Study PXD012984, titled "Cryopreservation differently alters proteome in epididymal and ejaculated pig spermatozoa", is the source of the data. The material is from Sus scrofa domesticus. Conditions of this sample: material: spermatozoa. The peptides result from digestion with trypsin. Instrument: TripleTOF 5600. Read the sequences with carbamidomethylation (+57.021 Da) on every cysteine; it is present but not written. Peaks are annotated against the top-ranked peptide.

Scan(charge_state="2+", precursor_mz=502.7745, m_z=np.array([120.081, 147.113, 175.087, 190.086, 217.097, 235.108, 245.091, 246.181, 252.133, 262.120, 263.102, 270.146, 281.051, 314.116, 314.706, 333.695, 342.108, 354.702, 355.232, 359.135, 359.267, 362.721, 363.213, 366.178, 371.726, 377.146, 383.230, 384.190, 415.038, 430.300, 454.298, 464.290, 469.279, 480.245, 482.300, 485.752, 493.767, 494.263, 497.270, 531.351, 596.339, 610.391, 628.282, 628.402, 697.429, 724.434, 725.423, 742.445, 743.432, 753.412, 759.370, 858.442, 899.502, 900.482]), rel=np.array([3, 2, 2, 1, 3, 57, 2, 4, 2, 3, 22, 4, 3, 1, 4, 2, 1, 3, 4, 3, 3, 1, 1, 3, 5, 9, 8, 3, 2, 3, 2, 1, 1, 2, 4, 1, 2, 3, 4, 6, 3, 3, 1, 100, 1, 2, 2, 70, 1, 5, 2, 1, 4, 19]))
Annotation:
m/z 147.113: y1 +K
m/z 246.181: y2 +V
m/z 359.267: y3 +I
m/z 430.300: y4 +A
m/z 531.351: y5 +T
m/z 628.402: y6 +P
m/z 314.706: y6²⁺
m/z 742.445: y7 +N
m/z 371.726: y7²⁺
m/z 263.102: b2 +DF
m/z 377.146: b3 +N
m/z 759.370: b7
m/z 858.442: b8 +V
m/z 610.391: y6-H2O
m/z 724.434: y7-H2O
m/z 725.423: y7-NH3
m/z 362.721: y7-H2O²⁺
m/z 363.213: y7-NH3²⁺
m/z 245.091: b2-H2O
m/z 359.135: b3-H2O
m/z 628.282: b6-H2O
m/z 235.108: a2
m/z 493.767: precursor-H2O²⁺
m/z 494.263: precursor-NH3²⁺
m/z 252.133: PTA-H2O internal
m/z 262.120: FN internal
m/z 270.146: PTA internal
m/z 383.230: PTAI internal
m/z 384.190: NPTA internal
m/z 482.300: PTAIV internal
m/z 120.081: Imm-F
Suggested sequence: DFNPTAIVK [0.99]
Modified residues: none | Theoretical neutral mass: 1003.5338 Da | Share of listed intensity explained: 83% | Measured neutral mass: 1003.534 Da | Order not fixed by the main ion series: D1-F2